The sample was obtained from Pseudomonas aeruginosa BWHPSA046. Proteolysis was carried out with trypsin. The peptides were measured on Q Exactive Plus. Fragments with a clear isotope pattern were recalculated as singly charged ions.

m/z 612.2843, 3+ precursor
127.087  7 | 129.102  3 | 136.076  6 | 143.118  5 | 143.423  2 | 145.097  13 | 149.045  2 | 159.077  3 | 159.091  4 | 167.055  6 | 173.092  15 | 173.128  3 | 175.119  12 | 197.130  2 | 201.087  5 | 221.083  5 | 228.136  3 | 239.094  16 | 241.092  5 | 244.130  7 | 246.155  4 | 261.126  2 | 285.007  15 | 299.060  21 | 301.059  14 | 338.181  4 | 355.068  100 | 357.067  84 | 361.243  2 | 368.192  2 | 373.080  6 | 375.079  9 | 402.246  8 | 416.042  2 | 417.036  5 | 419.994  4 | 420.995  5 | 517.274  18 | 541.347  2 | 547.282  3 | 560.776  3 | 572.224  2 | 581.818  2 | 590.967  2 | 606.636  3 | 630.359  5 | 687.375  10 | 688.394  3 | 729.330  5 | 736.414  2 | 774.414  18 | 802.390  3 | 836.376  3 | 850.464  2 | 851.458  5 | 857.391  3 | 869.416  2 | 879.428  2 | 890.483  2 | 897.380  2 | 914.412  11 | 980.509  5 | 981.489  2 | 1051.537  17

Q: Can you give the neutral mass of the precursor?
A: The m/z less the proton mass (1.00728), all multiplied by 3, is 1833.831 Da.

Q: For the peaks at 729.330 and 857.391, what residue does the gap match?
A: The residue matching the gap of 128.061 is glutamine (Q), residue mass 128.059.

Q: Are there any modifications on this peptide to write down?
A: Yes: oxidation on M9.

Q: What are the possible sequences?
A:
* SLHEDFQGM(ox)SGIDLNR (99%)

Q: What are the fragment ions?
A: 175.119 (y1) | 402.246 (y3) | 517.274 (y4) | 630.359 (y5) | 687.375 (y6) | 774.414 (y7) | 338.181 (b3) | 729.330 (b6) | 857.391 (b7) | 914.412 (b8) | 897.380 (b8-17) | 173.128 (a2)

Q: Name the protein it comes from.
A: Aspartyl/glutamyl-tRNA(Asn/Gln) amidotransferase subunit B (gatB, Q9HVT7), residues 131 to 146.

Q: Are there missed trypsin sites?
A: None.